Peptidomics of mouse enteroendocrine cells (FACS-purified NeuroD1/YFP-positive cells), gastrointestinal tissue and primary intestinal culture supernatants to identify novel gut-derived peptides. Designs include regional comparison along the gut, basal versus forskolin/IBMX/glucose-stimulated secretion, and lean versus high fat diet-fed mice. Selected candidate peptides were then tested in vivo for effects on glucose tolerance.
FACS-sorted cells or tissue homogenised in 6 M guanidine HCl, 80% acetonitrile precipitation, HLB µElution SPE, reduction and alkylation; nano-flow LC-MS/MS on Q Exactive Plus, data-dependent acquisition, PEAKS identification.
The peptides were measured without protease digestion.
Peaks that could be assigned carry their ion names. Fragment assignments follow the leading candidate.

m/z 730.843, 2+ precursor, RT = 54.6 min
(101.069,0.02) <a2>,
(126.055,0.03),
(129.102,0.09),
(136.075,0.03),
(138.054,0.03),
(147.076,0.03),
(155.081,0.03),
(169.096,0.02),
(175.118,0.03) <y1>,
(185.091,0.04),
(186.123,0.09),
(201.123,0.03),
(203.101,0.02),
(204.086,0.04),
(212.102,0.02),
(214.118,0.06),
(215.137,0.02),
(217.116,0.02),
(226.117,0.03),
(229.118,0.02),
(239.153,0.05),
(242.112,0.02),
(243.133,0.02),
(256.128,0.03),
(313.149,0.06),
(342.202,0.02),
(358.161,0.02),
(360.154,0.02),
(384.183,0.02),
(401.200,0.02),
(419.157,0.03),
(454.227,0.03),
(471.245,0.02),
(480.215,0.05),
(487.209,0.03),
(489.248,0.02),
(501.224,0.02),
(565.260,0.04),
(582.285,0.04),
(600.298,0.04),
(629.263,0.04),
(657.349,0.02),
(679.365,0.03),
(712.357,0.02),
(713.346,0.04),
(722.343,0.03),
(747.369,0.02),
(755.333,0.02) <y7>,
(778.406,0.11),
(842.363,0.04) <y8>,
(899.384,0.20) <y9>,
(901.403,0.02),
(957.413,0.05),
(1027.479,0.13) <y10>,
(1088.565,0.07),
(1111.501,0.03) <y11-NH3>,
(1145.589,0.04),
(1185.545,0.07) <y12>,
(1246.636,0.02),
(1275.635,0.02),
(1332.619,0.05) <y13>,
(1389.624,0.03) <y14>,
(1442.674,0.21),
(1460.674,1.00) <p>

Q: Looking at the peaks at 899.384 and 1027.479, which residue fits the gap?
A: With a residue mass of 128.095, lysine (K) matches the gap of 128.095.

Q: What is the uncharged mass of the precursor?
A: Evaluating 2 × (m/z − 1.00728) gives 1459.671 Da.

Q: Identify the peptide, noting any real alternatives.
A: AGFGTKGSSSSMTSR
Probability correct: 0.99

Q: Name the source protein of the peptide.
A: Desmin (Des, P31001), residues 38 to 52.